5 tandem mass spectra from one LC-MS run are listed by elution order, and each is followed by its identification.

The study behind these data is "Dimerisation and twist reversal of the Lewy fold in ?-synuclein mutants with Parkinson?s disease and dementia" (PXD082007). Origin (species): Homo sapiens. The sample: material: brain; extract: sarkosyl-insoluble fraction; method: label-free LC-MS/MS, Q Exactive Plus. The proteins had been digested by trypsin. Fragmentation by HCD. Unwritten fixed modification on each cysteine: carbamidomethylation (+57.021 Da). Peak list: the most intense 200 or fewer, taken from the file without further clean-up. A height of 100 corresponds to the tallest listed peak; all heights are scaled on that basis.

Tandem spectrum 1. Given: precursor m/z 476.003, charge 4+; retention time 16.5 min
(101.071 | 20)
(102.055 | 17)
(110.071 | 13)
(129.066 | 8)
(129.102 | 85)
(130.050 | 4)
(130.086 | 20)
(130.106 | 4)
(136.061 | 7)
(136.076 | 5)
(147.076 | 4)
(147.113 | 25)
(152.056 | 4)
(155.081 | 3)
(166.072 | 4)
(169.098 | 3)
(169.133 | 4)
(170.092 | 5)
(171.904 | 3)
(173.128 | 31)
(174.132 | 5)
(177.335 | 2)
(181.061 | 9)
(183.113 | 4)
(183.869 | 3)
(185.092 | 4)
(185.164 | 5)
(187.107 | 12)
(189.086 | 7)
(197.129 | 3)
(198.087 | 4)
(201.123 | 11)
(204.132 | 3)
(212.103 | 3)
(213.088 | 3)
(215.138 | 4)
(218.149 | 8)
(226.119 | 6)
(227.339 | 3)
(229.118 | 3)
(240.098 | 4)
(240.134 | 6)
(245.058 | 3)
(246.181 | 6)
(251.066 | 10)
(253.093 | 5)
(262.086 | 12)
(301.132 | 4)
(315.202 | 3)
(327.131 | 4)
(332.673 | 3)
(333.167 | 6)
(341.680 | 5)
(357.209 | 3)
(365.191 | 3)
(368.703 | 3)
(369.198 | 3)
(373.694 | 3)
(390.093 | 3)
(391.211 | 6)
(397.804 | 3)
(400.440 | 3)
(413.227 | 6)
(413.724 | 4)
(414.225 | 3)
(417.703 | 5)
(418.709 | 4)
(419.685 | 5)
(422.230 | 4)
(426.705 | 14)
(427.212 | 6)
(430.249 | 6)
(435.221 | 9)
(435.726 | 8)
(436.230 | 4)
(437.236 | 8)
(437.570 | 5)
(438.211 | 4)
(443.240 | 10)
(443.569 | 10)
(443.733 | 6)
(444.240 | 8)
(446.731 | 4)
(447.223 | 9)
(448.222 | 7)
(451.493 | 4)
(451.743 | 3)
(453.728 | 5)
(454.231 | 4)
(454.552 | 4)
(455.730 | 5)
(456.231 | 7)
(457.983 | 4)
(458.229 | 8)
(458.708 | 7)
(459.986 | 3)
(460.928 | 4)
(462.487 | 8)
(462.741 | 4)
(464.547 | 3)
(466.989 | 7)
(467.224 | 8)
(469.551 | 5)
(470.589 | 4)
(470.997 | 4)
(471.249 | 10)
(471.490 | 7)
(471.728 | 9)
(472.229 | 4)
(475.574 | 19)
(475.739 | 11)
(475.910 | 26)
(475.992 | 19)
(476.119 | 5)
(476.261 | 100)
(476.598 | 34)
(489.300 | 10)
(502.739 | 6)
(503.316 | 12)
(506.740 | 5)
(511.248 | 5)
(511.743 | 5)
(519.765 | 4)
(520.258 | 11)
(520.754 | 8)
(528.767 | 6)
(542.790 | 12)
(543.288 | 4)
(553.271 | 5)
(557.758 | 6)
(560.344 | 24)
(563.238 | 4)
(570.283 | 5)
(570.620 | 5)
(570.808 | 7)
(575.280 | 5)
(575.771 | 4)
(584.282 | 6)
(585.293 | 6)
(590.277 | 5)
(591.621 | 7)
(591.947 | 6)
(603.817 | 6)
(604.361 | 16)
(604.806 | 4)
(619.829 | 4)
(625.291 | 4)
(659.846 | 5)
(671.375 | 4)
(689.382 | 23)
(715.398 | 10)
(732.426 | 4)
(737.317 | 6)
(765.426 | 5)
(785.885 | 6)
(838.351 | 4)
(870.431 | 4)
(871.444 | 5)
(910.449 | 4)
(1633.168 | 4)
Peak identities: y1-H2O+ at 129.102 | y1+ at 147.113 | y1-NH3+ at 130.086 | immonium Q at 101.071 | immonium E at 102.055 | y5+ at 604.361 | immonium H at 110.071 | y4+ at 503.316 | b9++ at 520.258 | y6-NH3+ at 715.398 | precursor-NH3++++ at 471.249 | b8-NH3++ at 447.223 | HTVE internal at 467.224 | b9++ isotope at 520.754 | b8++ isotope at 456.231 | y13++ at 785.885 | b7++ at 391.211 | b4-NH3+ at 427.212 | y2+ at 246.181 | b10++ at 584.282 | b6-NH3++ at 333.167 | b8++ at 455.730 | b6++ at 341.680 | b10-H2O++ at 575.280 | y11++ at 659.846 | b9-H2O++ at 511.248 | b9-NH3++ at 511.743 | y6+ at 732.426 | y7-NH3++ at 422.230 | b10-NH3++ at 575.771 | precursor-H2O++++ at 470.997 | b8+ at 910.449 | y1-H2O+ isotope at 130.106 | b8-H2O++ at 446.731 | EKV internal at 357.209 | b6-H2O++ at 332.673
Best candidate: KTVDHTVEEQQTEKVK isolated at M+2 [0.99]
Chemical formula: C80H135N23O30; Calculated mass: 1897.9745 Da; Matched intensity: 29%; Cleavages seen: 11 of 15; Neutral mass: 1899.983 Da (M+2 peak)

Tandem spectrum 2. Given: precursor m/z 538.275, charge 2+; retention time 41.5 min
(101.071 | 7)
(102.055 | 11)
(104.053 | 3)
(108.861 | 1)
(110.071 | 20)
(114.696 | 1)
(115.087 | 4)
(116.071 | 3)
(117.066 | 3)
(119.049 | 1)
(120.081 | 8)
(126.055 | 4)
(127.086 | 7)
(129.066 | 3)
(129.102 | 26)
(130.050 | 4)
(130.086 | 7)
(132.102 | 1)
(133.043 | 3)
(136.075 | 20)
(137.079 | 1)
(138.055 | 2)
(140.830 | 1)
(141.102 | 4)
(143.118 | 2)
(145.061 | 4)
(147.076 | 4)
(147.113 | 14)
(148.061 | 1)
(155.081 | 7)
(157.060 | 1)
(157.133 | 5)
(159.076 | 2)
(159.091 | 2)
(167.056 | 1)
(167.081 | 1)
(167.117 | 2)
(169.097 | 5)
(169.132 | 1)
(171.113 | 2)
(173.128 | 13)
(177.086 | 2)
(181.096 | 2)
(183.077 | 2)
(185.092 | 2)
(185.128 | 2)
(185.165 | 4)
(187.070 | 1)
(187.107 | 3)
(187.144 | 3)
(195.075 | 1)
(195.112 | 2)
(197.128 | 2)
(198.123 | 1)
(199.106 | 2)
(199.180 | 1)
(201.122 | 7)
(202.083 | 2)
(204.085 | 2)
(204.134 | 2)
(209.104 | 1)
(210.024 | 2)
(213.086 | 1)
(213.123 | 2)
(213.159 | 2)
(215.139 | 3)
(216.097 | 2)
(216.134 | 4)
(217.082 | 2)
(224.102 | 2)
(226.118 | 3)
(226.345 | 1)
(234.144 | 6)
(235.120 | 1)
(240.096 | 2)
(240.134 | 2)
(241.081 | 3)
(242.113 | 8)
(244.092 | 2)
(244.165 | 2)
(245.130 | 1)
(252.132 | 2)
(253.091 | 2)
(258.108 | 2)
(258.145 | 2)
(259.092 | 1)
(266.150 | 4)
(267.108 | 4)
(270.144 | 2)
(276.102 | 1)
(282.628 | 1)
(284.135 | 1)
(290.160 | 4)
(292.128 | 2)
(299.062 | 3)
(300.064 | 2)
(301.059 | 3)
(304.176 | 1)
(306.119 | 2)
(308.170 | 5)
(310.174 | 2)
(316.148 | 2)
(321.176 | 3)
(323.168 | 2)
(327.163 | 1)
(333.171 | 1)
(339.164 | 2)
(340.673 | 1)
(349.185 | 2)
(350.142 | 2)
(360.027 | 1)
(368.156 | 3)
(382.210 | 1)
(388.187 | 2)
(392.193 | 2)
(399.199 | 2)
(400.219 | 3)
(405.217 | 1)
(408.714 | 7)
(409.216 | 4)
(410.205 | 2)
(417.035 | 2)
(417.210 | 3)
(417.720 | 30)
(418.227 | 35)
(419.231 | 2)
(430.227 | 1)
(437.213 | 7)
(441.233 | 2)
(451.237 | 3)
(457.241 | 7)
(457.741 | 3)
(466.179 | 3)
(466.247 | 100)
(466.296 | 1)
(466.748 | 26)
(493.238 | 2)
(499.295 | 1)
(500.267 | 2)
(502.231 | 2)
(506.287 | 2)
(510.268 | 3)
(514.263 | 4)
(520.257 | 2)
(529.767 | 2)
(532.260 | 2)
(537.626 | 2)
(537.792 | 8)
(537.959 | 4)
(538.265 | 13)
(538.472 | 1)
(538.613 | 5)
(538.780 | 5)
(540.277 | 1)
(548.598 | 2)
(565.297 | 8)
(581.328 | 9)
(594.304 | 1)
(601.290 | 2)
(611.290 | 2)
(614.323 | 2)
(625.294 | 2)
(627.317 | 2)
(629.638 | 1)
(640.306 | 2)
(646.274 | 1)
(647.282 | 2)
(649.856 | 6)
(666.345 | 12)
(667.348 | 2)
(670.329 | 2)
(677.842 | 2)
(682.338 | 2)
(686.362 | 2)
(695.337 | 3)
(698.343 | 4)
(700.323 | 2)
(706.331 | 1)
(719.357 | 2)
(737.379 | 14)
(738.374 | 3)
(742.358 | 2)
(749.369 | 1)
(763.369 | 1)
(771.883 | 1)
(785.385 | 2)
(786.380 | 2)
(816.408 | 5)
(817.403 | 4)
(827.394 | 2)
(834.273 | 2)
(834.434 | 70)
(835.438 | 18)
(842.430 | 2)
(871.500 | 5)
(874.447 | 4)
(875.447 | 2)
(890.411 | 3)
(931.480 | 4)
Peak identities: y9++ at 466.247 | y8+ at 834.434 | y4+ at 418.227 | y8++ at 417.720 | y9++ isotope at 466.748 | y1-H2O+ at 129.102 | y8+ isotope at 835.438 | y1+ at 147.113 | y7+ at 737.379 | y6+ at 666.345 | immonium F at 120.081 | b3+ at 242.113 | y5+ at 565.297 | GP-CO internal at 127.086 | y9-H2O++ at 457.241 | y1-NH3+ at 130.086 | GP internal at 155.081 | y8-H2O++ at 408.714 | y2+ at 234.144 | PA internal at 169.097 | b2+ at 145.061 | y2-H2O+ at 216.134 | y9+ at 931.480 | PA-CO internal at 141.102 | y8-H2O++ isotope at 409.216 | PPATF internal at 514.263 | PPA internal at 266.150 | a2+ at 117.066 | y3+ at 321.176 | PATF internal at 417.210 | y4-H2O+ at 400.219 | y9-H2O++ isotope at 457.741 | y4+ isotope at 419.231 | b3-H2O+ at 224.102 | y6+ isotope at 667.348 | PP-CO internal at 167.117 | PAT internal at 270.144 | b6-H2O+ at 493.238 | GPP internal at 252.132 | PP internal at 195.112 | b5+ at 410.205 | b5-H2O+ at 392.193 | GPPA internal at 323.168 | b4+ at 339.164 | PS internal at 185.092 | b7-H2O+ at 640.306 | a5+ at 382.210 | PS-H2O internal at 167.081 | FP internal at 245.130
Best candidate: SGPPATFPSSK [0.99]
Chemical formula: C48H74N12O16; Calculated mass: 1074.5346 Da; Matched intensity: 53%; Cleavages seen: 9 of 10; Neutral mass: 1074.535 Da; Cleavage: one end was not made by the enzyme

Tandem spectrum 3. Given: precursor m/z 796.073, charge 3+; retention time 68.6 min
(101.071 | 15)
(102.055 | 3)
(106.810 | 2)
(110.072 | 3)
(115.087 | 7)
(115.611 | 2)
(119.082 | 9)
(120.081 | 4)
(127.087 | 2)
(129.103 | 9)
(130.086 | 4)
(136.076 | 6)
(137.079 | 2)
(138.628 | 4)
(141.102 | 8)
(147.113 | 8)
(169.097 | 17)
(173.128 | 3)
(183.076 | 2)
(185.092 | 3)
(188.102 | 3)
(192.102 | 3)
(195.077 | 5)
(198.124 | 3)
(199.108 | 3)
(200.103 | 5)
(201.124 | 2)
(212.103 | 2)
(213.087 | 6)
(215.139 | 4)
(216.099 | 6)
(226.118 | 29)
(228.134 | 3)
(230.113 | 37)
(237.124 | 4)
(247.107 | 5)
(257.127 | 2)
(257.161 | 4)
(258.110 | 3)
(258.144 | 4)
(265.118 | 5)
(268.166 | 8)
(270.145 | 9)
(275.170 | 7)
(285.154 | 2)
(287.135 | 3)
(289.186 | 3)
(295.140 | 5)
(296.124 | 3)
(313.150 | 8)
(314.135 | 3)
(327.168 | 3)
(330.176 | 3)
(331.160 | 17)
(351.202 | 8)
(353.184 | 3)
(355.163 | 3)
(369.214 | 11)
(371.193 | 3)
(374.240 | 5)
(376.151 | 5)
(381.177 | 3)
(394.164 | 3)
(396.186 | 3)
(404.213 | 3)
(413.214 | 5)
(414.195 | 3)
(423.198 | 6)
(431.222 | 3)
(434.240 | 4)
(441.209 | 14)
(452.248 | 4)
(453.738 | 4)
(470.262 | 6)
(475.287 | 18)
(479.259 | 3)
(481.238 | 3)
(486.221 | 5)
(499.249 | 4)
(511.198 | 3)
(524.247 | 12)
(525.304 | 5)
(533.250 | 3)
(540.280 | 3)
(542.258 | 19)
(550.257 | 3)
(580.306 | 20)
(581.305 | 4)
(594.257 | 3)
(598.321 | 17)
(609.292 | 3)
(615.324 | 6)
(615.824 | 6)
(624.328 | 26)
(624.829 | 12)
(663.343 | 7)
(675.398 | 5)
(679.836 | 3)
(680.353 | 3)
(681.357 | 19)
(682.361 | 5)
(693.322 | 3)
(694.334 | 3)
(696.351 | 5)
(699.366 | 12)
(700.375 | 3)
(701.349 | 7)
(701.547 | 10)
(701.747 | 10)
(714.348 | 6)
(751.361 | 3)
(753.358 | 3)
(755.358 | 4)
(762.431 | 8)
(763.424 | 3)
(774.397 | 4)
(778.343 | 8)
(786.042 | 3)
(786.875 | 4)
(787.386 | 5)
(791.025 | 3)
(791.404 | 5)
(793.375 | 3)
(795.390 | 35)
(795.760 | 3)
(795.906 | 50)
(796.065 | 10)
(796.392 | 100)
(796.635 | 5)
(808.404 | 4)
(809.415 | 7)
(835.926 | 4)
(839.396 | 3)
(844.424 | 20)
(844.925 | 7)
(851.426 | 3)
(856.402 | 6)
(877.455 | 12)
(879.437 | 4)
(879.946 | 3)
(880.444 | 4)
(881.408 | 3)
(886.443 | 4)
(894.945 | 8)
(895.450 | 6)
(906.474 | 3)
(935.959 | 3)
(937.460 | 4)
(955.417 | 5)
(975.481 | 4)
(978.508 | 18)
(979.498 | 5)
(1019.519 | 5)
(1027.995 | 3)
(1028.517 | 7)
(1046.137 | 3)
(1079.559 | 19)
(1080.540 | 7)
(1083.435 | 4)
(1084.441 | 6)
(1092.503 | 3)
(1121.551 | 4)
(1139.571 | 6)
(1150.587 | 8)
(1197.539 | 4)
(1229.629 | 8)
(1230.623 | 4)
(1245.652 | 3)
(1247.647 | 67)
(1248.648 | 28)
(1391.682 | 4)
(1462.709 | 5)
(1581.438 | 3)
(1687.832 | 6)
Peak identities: y12+ at 1247.647 | b2+ at 230.113 | PQ internal at 226.118 | y12+ isotope at 1248.648 | y12++ at 624.328 | b6-H2O+ at 580.306 | y16++ at 844.424 | b7-H2O+ at 681.357 | y10+ at 1079.559 | y4+ at 475.287 | y9+ at 978.508 | b6+ at 598.321 | b3+ at 331.160 | PA internal at 169.097 | immonium Q at 101.071 | PQSQ internal at 441.209 | y12++ isotope at 624.829 | y8+ at 877.455 | b7+ at 699.366 | TPAV internal at 369.214 | y1-H2O+ at 129.103 | TPA internal at 270.145 | y12-H2O+ at 1229.629 | y17++ at 894.945 | y7+ at 762.431 | PAV internal at 268.166 | y11+ at 1150.587 | y1+ at 147.113 | b3-H2O+ at 313.150 | PA-CO internal at 141.102 | y20++ at 1028.517 | y16++ isotope at 844.925 | y2+ at 275.170 | y12-H2O++ at 615.324 | y12-H2O++ isotope at 615.824 | b2-NH3+ at 213.087 | y17++ isotope at 895.450 | b11+ at 1139.571 | QS internal at 216.099 | y16+ at 1687.832 | y14+ at 1462.709 | y15-NH3++ at 787.386 | y20-H2O++ at 1019.519 | b7-H2O+ isotope at 682.361 | y3+ at 374.240 | PATTD internal at 486.221 | y6+ at 675.398 | b14-NH3+ at 1391.682 | b6-H2O+ isotope at 581.305 | y2-NH3+ at 258.144 | y12-H2O+ isotope at 1230.623 | b11-H2O+ at 1121.551 | y2-H2O+ at 257.161 | y17-NH3++ at 886.443 | y1-NH3+ at 130.086 | b5+ at 499.249 | y16-NH3++ at 835.926 | QTP internal at 327.168 | y13-NH3++ at 679.836 | TPQS internal at 414.195 | b5-H2O+ at 481.238 | PQ-CO internal at 198.124 | b3-NH3+ at 314.135 | VT-CO internal at 173.128 | b7+ isotope at 700.375 | b9-H2O+ at 906.474 | y18-NH3++ at 935.959 | TP internal at 199.108 | PATT internal at 371.193 | QS-CO internal at 188.102 | y10++ at 540.280 | VQ internal at 228.134 | VT internal at 201.124 | b2-H2O+ at 212.103
Best candidate: TQTPAVTPQSQPATTDSTVTVQK [0.99]
Chemical formula: C100H168N28O39; Calculated mass: 2385.2023 Da; Matched intensity: 53%; Cleavages seen: 17 of 22; Neutral mass: 2385.197 Da; Cleavage: one end was not made by the enzyme

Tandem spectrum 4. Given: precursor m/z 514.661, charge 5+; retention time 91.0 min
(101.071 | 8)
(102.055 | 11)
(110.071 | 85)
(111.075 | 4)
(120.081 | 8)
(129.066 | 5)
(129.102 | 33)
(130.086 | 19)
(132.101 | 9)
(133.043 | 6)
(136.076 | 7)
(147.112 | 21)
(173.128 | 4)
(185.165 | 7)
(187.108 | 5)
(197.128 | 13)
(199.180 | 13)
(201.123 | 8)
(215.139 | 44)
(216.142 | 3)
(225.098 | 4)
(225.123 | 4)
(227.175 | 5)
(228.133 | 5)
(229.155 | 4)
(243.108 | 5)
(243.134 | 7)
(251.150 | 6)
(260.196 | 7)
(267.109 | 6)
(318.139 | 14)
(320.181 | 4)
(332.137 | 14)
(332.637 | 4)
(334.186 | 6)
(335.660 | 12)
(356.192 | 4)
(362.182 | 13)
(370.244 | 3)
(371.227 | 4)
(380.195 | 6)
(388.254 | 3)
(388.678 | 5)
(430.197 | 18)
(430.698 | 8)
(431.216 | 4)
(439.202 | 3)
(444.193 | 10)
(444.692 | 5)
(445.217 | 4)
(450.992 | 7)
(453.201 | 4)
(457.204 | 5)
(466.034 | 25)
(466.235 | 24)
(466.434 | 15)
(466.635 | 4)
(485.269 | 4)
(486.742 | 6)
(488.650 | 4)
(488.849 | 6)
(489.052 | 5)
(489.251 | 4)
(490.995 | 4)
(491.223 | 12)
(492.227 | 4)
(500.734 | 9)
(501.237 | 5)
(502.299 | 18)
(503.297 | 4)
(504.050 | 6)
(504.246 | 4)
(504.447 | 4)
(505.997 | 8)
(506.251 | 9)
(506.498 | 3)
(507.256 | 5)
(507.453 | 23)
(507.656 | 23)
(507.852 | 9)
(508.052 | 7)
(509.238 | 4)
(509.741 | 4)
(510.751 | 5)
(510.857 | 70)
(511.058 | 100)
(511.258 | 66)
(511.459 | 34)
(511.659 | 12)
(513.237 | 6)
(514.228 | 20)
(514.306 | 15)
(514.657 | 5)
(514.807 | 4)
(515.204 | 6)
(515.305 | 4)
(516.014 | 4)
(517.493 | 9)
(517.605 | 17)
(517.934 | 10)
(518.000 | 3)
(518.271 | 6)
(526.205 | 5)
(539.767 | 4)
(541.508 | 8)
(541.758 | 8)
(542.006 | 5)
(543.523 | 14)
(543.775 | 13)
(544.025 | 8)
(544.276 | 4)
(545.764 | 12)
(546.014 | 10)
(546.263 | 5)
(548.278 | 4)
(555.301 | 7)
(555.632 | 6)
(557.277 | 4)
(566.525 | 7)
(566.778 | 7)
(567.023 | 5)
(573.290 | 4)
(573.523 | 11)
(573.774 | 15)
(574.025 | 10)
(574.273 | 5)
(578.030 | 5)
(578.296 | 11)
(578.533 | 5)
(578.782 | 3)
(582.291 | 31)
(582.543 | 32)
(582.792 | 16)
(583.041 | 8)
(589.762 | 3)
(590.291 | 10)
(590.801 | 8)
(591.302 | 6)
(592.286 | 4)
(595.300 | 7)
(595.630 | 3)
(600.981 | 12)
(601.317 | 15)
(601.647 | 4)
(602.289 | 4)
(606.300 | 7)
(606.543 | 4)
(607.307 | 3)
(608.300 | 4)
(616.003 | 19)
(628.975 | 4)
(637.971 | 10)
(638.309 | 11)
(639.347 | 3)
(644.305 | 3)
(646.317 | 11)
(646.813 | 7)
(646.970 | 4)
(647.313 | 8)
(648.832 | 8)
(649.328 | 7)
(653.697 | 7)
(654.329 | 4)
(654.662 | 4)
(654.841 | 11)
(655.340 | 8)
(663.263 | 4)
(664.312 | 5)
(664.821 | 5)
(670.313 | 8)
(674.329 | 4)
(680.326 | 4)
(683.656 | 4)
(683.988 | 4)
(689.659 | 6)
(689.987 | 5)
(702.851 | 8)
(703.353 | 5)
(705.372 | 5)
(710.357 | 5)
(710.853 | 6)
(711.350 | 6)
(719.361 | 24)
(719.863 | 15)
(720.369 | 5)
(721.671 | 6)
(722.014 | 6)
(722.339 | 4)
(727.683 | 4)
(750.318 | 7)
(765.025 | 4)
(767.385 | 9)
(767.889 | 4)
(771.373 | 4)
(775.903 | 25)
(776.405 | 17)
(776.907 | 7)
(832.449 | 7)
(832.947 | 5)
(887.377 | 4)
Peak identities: precursor-NH3^5 at 511.058 | immonium H at 110.071 | precursor-H2O^5 at 510.857 | precursor-NH3^5 isotope at 511.258 | a2+ at 215.139 | precursor-NH3^5 2nd isotope at 511.459 | y1-H2O+ at 129.102 | y9-NH3++ at 582.291 | y18^5 at 466.034 | y12++ at 775.903 | y18^5 isotope at 466.235 | y11++ at 719.361 | y1+ at 147.112 | y1-NH3+ at 130.086 | y4+ at 502.299 | y12++ isotope at 776.405 | y12+++ at 517.605 | y9-NH3++ isotope at 582.792 | y11++ isotope at 719.863 | y18^5 2nd isotope at 466.434 | y14+++ isotope at 601.317 | b3-H2O+ at 362.182 | LL-CO internal at 199.180 | precursor-NH3^5 3rd isotope at 511.659 | y14+++ at 600.981 | b4-H2O+ at 491.223 | y10++ at 654.841 | a1+ at 102.055 | b5-H2O+ at 590.291 | b7-H2O++ at 444.193 | b8-H2O++ at 500.734 | y12-NH3++ at 767.385 | immonium Q at 101.071 | y10++ isotope at 655.340 | y12++ 2nd isotope at 776.907 | y13+++ at 555.301 | b6-H2O+ at 750.318 | y2+ at 260.196 | y13++ at 832.449 | b2+ at 243.134 | immonium C(cam) at 133.043 | y19^5 isotope at 488.849 | y13+++ isotope at 555.632 | LH internal at 251.150 | b16+++ at 689.659 | y11-NH3++ at 710.853 | b3+ at 380.195 | HE internal at 267.109 | y11-NH3++ isotope at 711.350 | y11++ 2nd isotope at 720.369 | y11-H2O++ at 710.357 | NQ internal at 243.108 | y13++ isotope at 832.947 | HEVC internal at 526.205 | y19^5 2nd isotope at 489.052 | b7-H2O++ isotope at 444.692 | b8-H2O++ isotope at 501.237 | b16+++ isotope at 689.987 | LL internal at 227.175 | b7++ at 453.201 | b17+++ at 727.683 | y15+++ at 654.329 | y12-NH3++ isotope at 767.889 | y15+++ isotope at 654.662 | y5++ at 320.181 | b9-H2O++ at 557.277 | b8++ at 509.741 | b2-H2O+ at 225.123 | b4-H2O+ isotope at 492.227 | b4+ at 509.238 | y18^5 3rd isotope at 466.635 | b7-H2O+ at 887.377 | y3-NH3+ at 371.227 | y4+ isotope at 503.297 | immonium H isotope at 111.075 | b5+ at 608.300 | y19^5 3rd isotope at 489.251 | y4-NH3+ at 485.269 | NQL internal at 356.192 | y14+++ 2nd isotope at 601.647 | y19^5 at 488.650 | y3+ at 388.254 | a2+ isotope at 216.142 | y3-H2O+ at 370.244
Best candidate: ELHEVCHLLEQERQQHNQLK isolated at M+1 [0.99]
Chemical formula: C108H174N36O35S; Calculated mass: 2567.2663 Da; Matched intensity: 56%; Cleavages seen: 15 of 19; Neutral mass: 2568.269 Da (M+1 peak)

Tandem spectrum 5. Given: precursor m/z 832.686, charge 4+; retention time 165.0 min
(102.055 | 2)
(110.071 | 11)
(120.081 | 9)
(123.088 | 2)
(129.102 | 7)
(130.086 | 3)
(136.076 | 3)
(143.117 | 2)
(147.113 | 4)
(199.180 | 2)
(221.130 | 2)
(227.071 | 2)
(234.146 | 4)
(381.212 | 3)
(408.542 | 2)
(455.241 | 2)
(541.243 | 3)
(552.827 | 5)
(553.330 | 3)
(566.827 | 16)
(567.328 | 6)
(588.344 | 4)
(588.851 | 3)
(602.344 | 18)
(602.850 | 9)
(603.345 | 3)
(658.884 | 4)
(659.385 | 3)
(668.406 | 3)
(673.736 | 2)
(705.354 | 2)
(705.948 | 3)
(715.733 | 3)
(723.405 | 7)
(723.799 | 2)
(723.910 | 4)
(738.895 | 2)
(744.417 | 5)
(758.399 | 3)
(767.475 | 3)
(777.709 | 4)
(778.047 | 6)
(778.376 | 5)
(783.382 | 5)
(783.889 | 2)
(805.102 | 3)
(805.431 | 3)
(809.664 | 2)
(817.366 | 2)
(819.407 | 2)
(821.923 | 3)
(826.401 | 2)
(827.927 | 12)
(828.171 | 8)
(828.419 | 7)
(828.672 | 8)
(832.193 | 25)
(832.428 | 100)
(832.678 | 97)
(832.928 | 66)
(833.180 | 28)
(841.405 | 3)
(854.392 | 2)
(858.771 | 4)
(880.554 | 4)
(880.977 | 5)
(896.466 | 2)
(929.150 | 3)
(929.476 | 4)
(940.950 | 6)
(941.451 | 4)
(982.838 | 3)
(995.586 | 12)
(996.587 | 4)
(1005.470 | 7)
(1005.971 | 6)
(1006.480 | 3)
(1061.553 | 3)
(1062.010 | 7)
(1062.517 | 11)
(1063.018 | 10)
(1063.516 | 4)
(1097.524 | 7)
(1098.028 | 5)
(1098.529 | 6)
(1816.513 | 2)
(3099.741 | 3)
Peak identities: b11++ at 602.344 | b10++ at 566.827 | precursor-NH3++++ at 827.927 | b9+ at 995.586 | immonium H at 110.071 | y18++ isotope at 1062.517 | y18++ 2nd isotope at 1063.018 | immonium F at 120.081 | b11++ isotope at 602.850 | precursor-NH3++++ isotope at 828.171 | precursor-NH3++++ 3rd isotope at 828.672 | y1-H2O+ at 129.102 | precursor-NH3++++ 2nd isotope at 828.419 | b13++ at 723.405 | y18++ at 1062.010 | y17++ at 1005.470 | y19++ at 1097.524 | y19++ 2nd isotope at 1098.529 | y17++ isotope at 1005.971 | y16++ at 940.950 | b10++ isotope at 567.328 | y20+++ isotope at 778.047 | y13++ at 783.382 | y19++ isotope at 1098.028 | y20+++ 2nd isotope at 778.376 | b16++ at 880.977 | b13++ isotope at 723.910 | y18++ 3rd isotope at 1063.516 | b12++ at 658.884 | b25+++ isotope at 929.476 | y20+++ at 777.709 | y1+ at 147.113 | y16++ isotope at 941.451 | y2+ at 234.146 | b8+ at 880.554 | b9+ isotope at 996.587 | y4+ at 541.243 | b22+++ at 805.102 | y3+ at 381.212 | b14-NH3++ at 758.399 | b7+ at 767.475 | b22+++ isotope at 805.431 | b25+++ at 929.150 | y17++ 2nd isotope at 1006.480 | b12++ isotope at 659.385 | y1-NH3+ at 130.086 | b6+ at 668.406 | y13++ isotope at 783.889 | immonium E at 102.055
Best candidate: RLTPISVLDHALESLDNLRPGDCIVCFSK isolated at M+2 [0.99]
Chemical formula: C144H237N41O45S2; Calculated mass: 3324.6959 Da; Matched intensity: 42%; Cleavages seen: 14 of 28; Neutral mass: 3326.715 Da (M+2 peak)